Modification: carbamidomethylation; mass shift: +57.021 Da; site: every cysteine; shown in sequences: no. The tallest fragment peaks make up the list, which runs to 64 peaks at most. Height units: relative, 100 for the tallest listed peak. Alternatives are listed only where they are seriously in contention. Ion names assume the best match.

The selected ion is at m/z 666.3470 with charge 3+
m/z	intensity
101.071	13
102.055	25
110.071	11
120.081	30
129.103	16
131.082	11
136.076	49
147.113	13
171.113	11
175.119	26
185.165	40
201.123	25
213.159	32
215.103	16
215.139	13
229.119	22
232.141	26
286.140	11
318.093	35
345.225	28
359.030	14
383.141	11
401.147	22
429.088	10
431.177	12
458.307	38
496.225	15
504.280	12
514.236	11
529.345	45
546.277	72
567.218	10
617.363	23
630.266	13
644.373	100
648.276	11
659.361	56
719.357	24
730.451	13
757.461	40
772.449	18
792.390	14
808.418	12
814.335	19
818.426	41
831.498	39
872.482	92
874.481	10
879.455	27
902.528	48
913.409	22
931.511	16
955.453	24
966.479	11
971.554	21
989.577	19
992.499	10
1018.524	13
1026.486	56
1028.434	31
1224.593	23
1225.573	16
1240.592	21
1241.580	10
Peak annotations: y1 (175.12) | y2 (232.14) | y3 (345.23) | y4 (458.31) | y5 (529.35) | y6 (644.37) | y7 (757.46) | y8 (872.48) | y9 (971.55) | b2 (213.16) | b7 (792.39) | b8 (955.45) | b9 (1026.49) | b11 (1240.59) | a2 (185.17) | int(AV) (171.11) | int(DL-CO) (201.12) | int(VD) (215.10) | int(DL) (229.12) | int(AVD) (286.14) | imm. E (102.06) | imm. H (110.07) | imm. Y (136.08)
Putative peptide: IVPHDETYAVDLDALLGR - medium; alternatively LVPHDETYAVDLDALLGR - very low
The I/L forms fit the peaks equally well.
Observed mass: 1996.019 Da

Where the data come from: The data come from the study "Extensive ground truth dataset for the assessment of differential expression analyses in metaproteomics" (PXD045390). The sample was digested using trypsin. Data were collected with HCD fragmentation on Orbitrap Exploris 480.